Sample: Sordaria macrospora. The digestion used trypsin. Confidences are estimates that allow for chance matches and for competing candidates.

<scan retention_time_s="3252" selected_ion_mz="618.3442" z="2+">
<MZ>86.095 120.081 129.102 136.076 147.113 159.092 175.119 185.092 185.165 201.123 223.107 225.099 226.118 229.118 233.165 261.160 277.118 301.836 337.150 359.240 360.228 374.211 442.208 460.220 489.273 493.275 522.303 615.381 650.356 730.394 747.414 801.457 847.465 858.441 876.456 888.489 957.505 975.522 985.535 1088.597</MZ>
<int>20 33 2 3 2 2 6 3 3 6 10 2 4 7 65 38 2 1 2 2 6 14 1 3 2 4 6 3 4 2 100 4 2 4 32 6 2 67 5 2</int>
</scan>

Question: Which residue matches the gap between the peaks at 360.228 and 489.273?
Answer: For a gap of 129.045, the match is glutamate (E), with residue mass 129.043.

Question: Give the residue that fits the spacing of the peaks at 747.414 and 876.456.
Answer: The gap amounts to 129.042; the matching residue is glutamate (E) at residue mass 129.043.

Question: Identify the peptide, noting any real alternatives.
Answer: FIVEPQYAIR - 99%

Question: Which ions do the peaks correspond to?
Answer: 747.41 y6; 975.52 y8; 233.17 a2; 261.16 b2; 120.08 immonium F; 876.46 y7; 86.10 immonium L/I; 374.21 y6 2+; 229.12 int(VE); 175.12 y1; 360.23 b3; 522.30 y4; 201.12 int(VE-CO); 858.44 y7-H2O; 226.12 int(PQ); 650.36 y5; 136.08 immonium Y; 460.22 int(PQYA); 730.39 y6-NH3; 359.24 y3; 489.27 b4; 957.51 y8-H2O

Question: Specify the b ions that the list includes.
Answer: b2, b3 and b4.

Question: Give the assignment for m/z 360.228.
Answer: The peak at m/z 360.228 is assigned to b3, which represents the first 3 residues (FIV), charge 1+.